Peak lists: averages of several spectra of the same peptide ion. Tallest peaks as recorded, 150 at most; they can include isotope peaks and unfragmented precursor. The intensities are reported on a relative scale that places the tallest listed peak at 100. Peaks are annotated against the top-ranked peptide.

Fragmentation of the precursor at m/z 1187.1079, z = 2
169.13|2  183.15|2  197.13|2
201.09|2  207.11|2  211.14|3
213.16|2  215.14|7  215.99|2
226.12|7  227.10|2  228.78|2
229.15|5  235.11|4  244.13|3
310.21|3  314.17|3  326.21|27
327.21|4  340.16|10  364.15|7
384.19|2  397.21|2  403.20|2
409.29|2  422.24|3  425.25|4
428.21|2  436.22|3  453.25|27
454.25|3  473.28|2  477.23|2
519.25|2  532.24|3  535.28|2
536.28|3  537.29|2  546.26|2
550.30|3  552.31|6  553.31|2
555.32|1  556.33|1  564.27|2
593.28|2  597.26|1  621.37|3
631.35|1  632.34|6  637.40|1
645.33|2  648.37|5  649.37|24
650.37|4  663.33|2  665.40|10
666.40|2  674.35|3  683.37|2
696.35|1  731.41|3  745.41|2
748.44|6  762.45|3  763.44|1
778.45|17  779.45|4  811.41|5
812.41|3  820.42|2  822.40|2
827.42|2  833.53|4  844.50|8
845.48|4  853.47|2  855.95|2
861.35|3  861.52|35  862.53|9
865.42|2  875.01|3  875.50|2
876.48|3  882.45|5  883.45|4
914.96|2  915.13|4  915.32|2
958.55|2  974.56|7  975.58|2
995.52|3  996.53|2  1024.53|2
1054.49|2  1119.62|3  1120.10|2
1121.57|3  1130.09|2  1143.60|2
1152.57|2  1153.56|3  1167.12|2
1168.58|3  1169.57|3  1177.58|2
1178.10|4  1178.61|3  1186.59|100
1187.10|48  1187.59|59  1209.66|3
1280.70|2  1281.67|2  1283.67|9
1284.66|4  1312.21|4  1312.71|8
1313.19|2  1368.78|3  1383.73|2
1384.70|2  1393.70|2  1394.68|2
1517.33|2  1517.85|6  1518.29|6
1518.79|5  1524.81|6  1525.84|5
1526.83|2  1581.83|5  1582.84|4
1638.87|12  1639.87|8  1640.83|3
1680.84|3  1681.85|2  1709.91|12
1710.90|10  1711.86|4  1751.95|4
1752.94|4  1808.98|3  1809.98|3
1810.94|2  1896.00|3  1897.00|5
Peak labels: y5 at 674.35 | y6 +H at 811.41 | y7 +A at 882.45 | y8 +L at 995.52 | y10 +TL at 1209.66 | y11 +A at 1280.70 | y13 +PF(deam) at 1525.84 | y15++ +GG at 820.42 | y16++ +A at 855.95 | y18 +SV at 1897.00 | b2 +YA at 235.11 | b3 +E at 364.15 | b4 +L at 477.23 | b5 +S at 564.27 | b6 +V at 663.33 | b21++ at 1121.57 | y7-NH3 at 865.42 | y11-NH3++ at 632.34 | b5-H2O at 546.26 | b6-H2O at 645.33 | a2 at 207.11 | prec-H2O++ at 1178.10 | prec++ at 1187.10 | y6 13C at 812.41 | y7 13C at 883.45 | y8 13C at 996.53 | prec-H2O++ 13C at 1178.61 | prec++ 13C at 1187.59 | y13 13C at 1526.83
Hits: {"YAELSVAGGPF(deam)ATLLAHRQEEI": "high, 90%"}
PTMs: deamidation on F11
Formula: C107H165N27O34
Calculated monoisotopic mass: 2372.2012 Da
Explained intensity: 24%
Bonds covered: 14 of 21
Protein match: Glutathione/L-cysteine transport system ATP-binding/permease protein CydD (cydD, P29018)
Position in protein: 567-588
Stretches of unproven order: Y1-A2, P10-F11, T13-L14, R18-E21

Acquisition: The origin of the sample is Escherichia coli. Fragmentation | HCD.